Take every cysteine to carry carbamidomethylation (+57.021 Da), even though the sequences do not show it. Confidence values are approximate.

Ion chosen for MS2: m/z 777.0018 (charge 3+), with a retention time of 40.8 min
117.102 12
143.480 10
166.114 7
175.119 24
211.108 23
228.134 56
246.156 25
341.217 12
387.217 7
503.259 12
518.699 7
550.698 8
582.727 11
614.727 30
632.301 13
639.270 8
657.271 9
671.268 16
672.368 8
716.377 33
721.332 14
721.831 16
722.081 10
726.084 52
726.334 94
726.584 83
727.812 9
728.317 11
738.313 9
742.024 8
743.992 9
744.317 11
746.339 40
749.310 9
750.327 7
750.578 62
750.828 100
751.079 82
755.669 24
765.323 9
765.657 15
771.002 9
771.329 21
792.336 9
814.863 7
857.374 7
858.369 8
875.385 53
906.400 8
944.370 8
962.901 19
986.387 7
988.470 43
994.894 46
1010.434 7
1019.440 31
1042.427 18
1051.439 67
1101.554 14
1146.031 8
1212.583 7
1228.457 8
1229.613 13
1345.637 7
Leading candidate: VQLTQM[Oxidation]DDDQLLENEQEAR, carrying a calcium ion in place of two protons (+37.947 Da) at an undetermined site (confidence 90%)
Protein: Condensin complex subunit 1 (dpy-28, Q9U2M1)
Protein's organism: Caenorhabditis elegans
Explained peaks: 175.119 y1, 211.108 b2-NH3, 228.134 b2, 246.156 y2, 341.217 b3, 503.259 y4, 632.301 y5, 721.332 y12-H2O++, 721.831 y12-H2O++ M+1, 746.339 y6, 755.669 p-CH4SO+++, 771.002 p-H2O+++, 771.329 p-NH3+++, 857.374 y7-H2O, 875.385 y7, 944.370 y15++, 962.901 y16-CH4SO++, 986.387 y16-NH3++, 988.470 y8, 994.894 y16++, 1019.440 y17-CH4SO++, 1042.427 y17-H2O++, 1051.439 y17++, 1101.554 y9, 1212.583 y10-NH3, 1228.457 b10, 1229.613 y10

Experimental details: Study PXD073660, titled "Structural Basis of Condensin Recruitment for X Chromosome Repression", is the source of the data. Sample from Caenorhabditis elegans. Recorded for this sample: treatment: BS3 cross-linking; dose: 0.5 mM BS3; extract: in-gel trypsin digest of cross-linked bands. Peptides were generated by digestion with trypsin. The instrument was Orbitrap Ascend.